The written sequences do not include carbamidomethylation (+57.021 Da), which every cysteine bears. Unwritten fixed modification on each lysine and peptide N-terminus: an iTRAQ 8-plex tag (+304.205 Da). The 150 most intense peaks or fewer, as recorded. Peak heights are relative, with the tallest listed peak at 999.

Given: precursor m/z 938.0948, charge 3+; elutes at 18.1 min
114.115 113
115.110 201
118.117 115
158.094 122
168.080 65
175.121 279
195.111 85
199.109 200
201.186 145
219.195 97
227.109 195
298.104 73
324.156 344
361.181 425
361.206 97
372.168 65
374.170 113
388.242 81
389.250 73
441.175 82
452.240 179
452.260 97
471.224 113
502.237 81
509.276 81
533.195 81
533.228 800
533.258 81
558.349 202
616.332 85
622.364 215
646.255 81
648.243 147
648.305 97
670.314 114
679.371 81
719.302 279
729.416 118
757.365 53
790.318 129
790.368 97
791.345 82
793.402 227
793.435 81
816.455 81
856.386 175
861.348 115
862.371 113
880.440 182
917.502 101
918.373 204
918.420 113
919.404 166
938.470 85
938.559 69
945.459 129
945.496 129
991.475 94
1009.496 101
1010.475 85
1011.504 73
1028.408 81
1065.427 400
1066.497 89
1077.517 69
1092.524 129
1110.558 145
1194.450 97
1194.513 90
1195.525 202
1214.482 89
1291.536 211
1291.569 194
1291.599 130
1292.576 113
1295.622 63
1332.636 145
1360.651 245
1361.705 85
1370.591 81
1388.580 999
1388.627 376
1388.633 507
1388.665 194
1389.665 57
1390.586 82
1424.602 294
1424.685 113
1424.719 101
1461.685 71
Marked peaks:
175.121 → y1
361.181 → y3
533.228 → y5
719.302 → y7
790.318 → y8
918.373 → y10
1194.513 → y12
1291.569 → y13
1388.627 → y14
452.240 → b1
509.276 → b2
622.364 → b3
679.371 → b4
793.402 → b5
880.440 → b6
1009.496 → b7
1110.558 → b8
1295.622 → b10
1424.685 → b11
158.094 → y1-NH3
1370.591 → y14-H2O
816.455 → b6-CH4SO
945.496 → b7-CH4SO
991.475 → b7-H2O
1092.524 → b8-H2O
324.156 → internal-EPP
374.170 → internal-PEF
471.224 → internal-PPEF
114.115 → tag reporter
115.110 → tag reporter
118.117 → tag reporter
1292.576 → y13 13C
Peptide: M[+15.9949]GLGNSETQGEPPEFGAAADGDADR
Certainty: 99%
Monoisotopic mass: 2811.2560 Da
Explained intensity: 42%
Protein: phosphoglucomutase (alpha-D-glucose-1,6-bisphosphate-dependent) (Ahy_A05g022320, A0A444Z2W0)
Position in protein: 281-305
Protein's organism: Arachis hypogaea
Residues whose order the peaks leave open: Q9-G10, E14-F15, G16-A17, A19-D20, G21-D22, A23-D24

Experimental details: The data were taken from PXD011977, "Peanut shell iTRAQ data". Biological source: Arachis hypogaea. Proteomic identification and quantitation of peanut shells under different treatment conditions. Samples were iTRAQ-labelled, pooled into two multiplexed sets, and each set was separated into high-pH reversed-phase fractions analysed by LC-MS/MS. The protease used was trypsin. Instrument of acquisition: TripleTOF 5600.